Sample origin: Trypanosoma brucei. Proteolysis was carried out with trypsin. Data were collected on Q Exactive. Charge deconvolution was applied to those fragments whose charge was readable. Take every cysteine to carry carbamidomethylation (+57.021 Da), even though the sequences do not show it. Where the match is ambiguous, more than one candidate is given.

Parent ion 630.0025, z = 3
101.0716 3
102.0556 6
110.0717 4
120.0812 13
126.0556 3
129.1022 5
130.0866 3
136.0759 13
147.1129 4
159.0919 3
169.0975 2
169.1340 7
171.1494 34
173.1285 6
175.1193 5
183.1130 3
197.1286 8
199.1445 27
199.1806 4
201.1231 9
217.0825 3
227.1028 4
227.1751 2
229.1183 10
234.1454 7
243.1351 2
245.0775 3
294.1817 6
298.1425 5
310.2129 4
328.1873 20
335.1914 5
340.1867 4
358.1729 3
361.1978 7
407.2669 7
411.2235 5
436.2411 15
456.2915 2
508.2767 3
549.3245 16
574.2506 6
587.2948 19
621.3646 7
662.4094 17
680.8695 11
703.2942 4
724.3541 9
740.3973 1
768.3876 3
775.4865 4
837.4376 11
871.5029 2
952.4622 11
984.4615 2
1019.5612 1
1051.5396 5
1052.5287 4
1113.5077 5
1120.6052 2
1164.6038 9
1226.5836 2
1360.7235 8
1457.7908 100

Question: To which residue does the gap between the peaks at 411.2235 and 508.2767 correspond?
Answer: The spacing of 97.0532 matches proline (P), whose residue mass is 97.0528.

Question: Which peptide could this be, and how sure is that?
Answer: APELPPYTDELLLTTSK
Match probability: 0.99

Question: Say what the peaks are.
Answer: 662.4094 y6+, 549.3245 y5+, 436.2411 y4+, 136.0759 imm(Y), 234.1454 y2+, 574.2506 int. PPYTD, 102.0556 imm(E), 1113.5077 b10+, 411.2235 b4+, 335.1914 y3+, 298.1425 b3+, 129.1022 y1-H2O+, 340.1867 int. PEL, 775.4865 y7+, 147.1129 y1+, 703.2942 int. PPYTDE, 768.3876 b7+, 508.2767 b5+, 358.1729 int. PPY, 159.0919 y3-H2O++, 130.0866 y1-NH3+, 984.4615 b9+, 1120.6052 y10+, 1226.5836 b11+, 169.0975 b2+, 740.3973 a7+, 1019.5612 y9+

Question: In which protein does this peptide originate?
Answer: Aminopeptidase, putative (Tb10.61.1870, Q387N9), residues 355 to 371.

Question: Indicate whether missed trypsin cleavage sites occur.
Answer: Count: 0.

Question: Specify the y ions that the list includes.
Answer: y1, y2, y3, y4, y5, y6, y7, y9 and y10.

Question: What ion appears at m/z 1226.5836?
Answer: The signal at m/z 1226.5836 is annotated b11+: the first 11 residues (APELPPYTDEL), charge 1+.